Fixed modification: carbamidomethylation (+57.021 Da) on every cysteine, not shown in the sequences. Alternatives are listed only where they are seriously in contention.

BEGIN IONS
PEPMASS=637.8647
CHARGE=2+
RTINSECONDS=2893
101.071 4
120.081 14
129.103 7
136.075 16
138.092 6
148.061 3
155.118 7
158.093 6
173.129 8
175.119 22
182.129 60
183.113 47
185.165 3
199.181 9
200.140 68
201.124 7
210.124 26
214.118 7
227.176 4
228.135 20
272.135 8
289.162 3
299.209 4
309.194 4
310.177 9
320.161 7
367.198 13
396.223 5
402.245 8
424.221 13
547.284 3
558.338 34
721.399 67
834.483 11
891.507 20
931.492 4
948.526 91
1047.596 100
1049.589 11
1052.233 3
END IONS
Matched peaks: 175.119 = y_1, 289.162 = y_2, 402.245 = y_3, 558.338 = y_5, 721.399 = y_6, 834.483 = y_7, 891.507 = y_8, 948.526 = y_9, 1047.596 = y_10, 228.135 = b_2, 158.093 = y_1-NH3, 272.135 = y_2-NH3, 210.124 = b_2-H2O, 309.194 = b_3-H2O, 310.177 = b_3-NH3, 367.198 = b_4-NH3, 424.221 = b_5-NH3, 101.071 = a_1, 200.140 = a_2, 299.209 = a_3, 214.118 = internal VGG, 320.161 = internal YGV, 136.075 = imm(Y)
Proposed peptides:
1. QVVGGIYGVLNR, 99%
PTMs: none
Chemical formula: C57H95N17O16
Calculated mass: 1273.7143 Da
Precursor error: +0.5 ppm
Bond coverage: 9 of 11
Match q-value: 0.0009

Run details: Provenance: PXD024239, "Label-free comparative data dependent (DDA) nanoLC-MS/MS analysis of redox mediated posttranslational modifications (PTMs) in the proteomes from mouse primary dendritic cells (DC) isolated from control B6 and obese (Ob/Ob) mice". Organism of origin: Mus musculus. Protein cleavage by trypsin. The spectra were recorded on Q Exactive HF.